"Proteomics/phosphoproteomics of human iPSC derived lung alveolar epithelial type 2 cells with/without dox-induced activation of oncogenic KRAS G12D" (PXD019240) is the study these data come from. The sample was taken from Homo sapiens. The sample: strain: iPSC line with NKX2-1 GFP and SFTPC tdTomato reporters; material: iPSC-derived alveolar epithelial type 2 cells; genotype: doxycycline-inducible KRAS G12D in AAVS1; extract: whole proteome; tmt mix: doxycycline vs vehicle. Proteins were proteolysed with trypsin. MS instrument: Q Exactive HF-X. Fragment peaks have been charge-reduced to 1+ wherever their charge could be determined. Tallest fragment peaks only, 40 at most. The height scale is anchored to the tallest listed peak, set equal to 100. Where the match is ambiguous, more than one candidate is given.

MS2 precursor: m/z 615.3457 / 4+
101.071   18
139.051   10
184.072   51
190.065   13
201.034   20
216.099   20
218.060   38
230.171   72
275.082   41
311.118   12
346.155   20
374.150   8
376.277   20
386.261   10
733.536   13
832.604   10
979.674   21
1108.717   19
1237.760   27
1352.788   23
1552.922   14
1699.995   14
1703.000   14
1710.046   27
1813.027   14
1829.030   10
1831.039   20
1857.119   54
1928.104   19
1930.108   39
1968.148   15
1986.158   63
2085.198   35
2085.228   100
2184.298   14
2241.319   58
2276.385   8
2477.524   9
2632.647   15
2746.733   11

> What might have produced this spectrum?
GC(+57.02)GVVEFK(+229.16)DEEFVK(+229.16)K(+229.16)
Conf.: 0.99

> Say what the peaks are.
a2 190.065
b2 218.060
intact tag 230.171
b3 275.082
a4 346.155
b4 374.150
y1 376.277
y2 733.536
y3 832.604
y4 979.674
y5 1108.717
y6 1237.760
y7 1352.788
y8 1710.046
y9 1857.119
y10-H2O 1968.148
y10 1986.158
y11 2085.228
y12 2184.298
y13 2241.319